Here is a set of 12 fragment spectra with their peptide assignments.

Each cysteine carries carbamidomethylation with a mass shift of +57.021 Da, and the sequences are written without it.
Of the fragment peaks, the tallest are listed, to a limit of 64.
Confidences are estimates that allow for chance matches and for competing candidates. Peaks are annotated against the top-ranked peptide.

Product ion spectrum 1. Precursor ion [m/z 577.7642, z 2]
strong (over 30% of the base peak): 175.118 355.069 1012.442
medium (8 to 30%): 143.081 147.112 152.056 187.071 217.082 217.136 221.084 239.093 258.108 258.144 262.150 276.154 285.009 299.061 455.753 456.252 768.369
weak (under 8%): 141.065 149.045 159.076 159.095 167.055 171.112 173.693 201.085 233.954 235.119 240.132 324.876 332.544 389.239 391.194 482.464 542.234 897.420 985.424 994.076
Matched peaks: {"147.112": "y1", "276.154": "y2", "389.239": "y3", "768.369": "y6", "897.420": "y7", "1012.442": "y8", "143.081": "b2", "258.108": "b3", "258.144": "y2-H2O"}
Plausible peptides:
- AADETDYIEK - 99%

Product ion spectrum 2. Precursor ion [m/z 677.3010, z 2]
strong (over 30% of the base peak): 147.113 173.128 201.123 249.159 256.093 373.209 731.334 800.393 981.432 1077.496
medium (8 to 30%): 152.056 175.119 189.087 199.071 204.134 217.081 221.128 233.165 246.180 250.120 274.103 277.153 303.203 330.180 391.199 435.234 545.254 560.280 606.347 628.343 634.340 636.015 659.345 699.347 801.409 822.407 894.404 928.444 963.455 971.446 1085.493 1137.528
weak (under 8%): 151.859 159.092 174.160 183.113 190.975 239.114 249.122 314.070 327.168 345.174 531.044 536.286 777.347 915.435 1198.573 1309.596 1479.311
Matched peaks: {"147.113": "y1", "373.209": "y3", "545.254": "y5", "731.334": "y6", "894.404": "y7", "981.432": "y8", "1137.528": "y10", "217.081": "b2", "274.103": "b3", "199.071": "b2-H2O", "256.093": "b3-H2O", "189.087": "a2", "345.174": "internal TGVS", "159.092": "imm. W"}
Plausible peptides:
- DTGVSYWGDPEK - 99%

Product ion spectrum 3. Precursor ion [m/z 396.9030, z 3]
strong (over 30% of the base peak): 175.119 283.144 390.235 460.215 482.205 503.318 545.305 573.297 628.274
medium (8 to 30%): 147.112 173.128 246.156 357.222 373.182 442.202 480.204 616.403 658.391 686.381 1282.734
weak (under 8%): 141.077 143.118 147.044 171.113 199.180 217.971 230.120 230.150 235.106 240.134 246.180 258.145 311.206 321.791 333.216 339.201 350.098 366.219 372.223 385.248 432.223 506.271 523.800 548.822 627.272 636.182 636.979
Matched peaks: {"147.112": "y1", "246.180": "y2", "333.216": "y3", "390.235": "y4", "503.318": "y5", "616.403": "y6", "373.182": "b3", "460.215": "b4", "573.297": "b5", "686.381": "b6", "372.223": "y4-H2O", "442.202": "b4-H2O", "545.305": "a5", "658.391": "a6", "143.118": "internal IG-CO", "171.113": "internal IG", "240.134": "internal IGS-H2O", "258.145": "internal IGS"}
Plausible peptides:
- RTDSLLIGSVK - 99%

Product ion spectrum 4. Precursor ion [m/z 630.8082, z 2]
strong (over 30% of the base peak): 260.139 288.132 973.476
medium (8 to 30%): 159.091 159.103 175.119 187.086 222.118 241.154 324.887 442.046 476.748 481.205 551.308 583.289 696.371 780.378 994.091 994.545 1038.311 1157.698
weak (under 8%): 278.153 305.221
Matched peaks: {"278.153": "y2", "583.289": "y5", "696.371": "y6", "973.476": "y8", "288.132": "b2", "260.139": "a2", "159.091": "imm. W"}
Plausible peptides:
- TWNYLTGFMK - 90%

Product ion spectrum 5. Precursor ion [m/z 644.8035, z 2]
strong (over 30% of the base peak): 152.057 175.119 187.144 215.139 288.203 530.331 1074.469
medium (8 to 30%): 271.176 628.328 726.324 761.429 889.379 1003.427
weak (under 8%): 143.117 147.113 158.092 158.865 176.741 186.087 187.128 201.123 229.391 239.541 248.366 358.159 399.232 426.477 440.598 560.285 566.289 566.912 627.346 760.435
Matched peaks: {"175.119": "y1", "288.203": "y2", "566.289": "y4", "726.324": "y5", "889.379": "y6", "1003.427": "y7", "1074.469": "y8", "215.139": "b2", "158.092": "y1-NH3", "271.176": "y2-NH3", "187.144": "a2", "186.087": "internal AN"}
Plausible peptides:
- TLANYCYDLR - 99%

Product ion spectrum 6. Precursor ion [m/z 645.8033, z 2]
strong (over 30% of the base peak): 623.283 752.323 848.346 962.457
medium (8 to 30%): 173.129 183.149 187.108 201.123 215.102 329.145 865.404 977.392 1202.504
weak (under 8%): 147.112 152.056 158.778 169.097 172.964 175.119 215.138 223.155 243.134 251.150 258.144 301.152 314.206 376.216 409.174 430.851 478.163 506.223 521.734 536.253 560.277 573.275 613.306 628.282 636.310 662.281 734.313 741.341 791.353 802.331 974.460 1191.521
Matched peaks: {"147.112": "y1", "376.216": "y3", "536.253": "y4", "623.283": "y5", "752.323": "y6", "865.404": "y7", "962.457": "y8", "1191.521": "y10", "215.102": "b2", "329.145": "b3", "258.144": "y2-NH3", "734.313": "y6-H2O", "409.174": "b4-NH3", "187.108": "a2", "301.152": "a3", "215.138": "internal IE-CO", "243.134": "internal IE", "478.163": "internal ESCT"}
Plausible peptides:
- VDNPIESCTQK - 99%

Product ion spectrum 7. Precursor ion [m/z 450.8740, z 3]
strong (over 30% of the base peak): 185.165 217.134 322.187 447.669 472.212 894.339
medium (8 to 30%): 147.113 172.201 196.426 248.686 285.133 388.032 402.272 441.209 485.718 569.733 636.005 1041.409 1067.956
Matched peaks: {"472.212": "y3", "894.339": "y6", "447.669": "y6++", "1041.409": "y7", "569.733": "y8++", "185.165": "a2"}
Plausible peptides:
- VLPFFCDHCR - 90%

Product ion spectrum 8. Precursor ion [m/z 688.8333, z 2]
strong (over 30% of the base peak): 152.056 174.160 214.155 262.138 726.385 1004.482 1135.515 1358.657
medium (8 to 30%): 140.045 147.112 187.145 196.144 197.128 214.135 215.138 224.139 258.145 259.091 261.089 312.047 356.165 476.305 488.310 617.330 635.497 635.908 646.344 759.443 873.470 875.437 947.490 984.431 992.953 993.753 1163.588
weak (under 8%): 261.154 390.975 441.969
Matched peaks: {"147.112": "y1", "262.138": "y2", "488.310": "y4", "875.437": "y7", "1004.482": "y8", "1135.515": "y9", "224.139": "b2-H2O", "356.165": "b3-NH3", "984.431": "b8-H2O", "214.155": "a2"}
Plausible peptides:
- QLMEEEELLDK - 99%

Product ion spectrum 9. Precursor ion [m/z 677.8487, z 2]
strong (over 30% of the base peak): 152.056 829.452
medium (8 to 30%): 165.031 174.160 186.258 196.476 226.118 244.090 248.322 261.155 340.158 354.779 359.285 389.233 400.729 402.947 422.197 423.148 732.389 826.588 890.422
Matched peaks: {"261.155": "y2", "829.452": "y7", "340.158": "b3"}
Plausible peptides:
- NPQWPPNFINK - 90%

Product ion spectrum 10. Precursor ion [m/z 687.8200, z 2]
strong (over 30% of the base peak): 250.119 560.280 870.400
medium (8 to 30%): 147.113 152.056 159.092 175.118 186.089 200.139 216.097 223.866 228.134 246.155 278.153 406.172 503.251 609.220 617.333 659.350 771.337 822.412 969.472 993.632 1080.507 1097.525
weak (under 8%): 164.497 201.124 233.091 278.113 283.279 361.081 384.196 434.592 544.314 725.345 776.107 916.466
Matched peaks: {"147.113": "y1", "278.153": "y2", "771.337": "y6", "870.400": "y7", "969.472": "y8", "1097.525": "y9", "278.113": "b2", "406.172": "b3", "1080.507": "y9-NH3", "250.119": "a2"}
Plausible peptides:
- NYQVVNSYEMK - 99%

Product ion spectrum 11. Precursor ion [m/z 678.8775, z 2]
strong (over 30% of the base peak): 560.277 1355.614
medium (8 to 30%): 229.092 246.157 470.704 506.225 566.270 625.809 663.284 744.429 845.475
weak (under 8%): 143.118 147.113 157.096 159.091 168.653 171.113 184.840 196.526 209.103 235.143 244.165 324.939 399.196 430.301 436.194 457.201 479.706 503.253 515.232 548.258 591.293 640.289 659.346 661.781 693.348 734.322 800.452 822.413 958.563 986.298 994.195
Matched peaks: {"147.113": "y1", "430.301": "y4", "744.429": "y7", "845.475": "y8", "958.563": "y9", "171.113": "b2", "399.196": "b4", "143.118": "a2"}
Plausible peptides:
- AVNNLTGEQVALK - 99%

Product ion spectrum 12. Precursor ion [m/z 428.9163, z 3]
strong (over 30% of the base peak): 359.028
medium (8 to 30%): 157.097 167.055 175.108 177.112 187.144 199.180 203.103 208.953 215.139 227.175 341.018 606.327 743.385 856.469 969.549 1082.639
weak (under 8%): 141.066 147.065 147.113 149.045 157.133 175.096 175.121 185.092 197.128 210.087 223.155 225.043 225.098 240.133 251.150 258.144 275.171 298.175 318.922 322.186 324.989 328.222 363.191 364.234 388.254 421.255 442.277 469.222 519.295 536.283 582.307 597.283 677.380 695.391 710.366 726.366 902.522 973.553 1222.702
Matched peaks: {"147.113": "y1", "275.171": "y2", "388.254": "y3", "519.295": "y4", "606.327": "y5", "743.385": "y6", "856.469": "y7", "969.549": "y8", "1082.639": "y9", "203.103": "b2", "258.144": "y2-NH3", "726.366": "y6-NH3", "363.191": "y6-H2O++", "185.092": "b2-H2O", "298.175": "b3-H2O", "175.108": "a2", "328.222": "internal TLL", "364.234": "internal LLH", "469.222": "internal LHSM"}
Plausible peptides:
- TTLLLHSMLQK - 99%

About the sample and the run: Organism of origin: Caenorhabditis elegans. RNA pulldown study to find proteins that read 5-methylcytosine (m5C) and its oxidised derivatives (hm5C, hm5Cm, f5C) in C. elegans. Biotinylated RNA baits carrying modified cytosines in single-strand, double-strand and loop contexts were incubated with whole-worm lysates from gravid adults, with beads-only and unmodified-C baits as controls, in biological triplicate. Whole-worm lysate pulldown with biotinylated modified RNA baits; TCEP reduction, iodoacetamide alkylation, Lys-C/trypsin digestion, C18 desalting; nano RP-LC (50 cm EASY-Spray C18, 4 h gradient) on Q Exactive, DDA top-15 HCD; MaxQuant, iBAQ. Enzymatic digestion was performed using trypsin. Data acquired on Q Exactive. Fragments with a clear isotope pattern were recalculated as singly charged ions.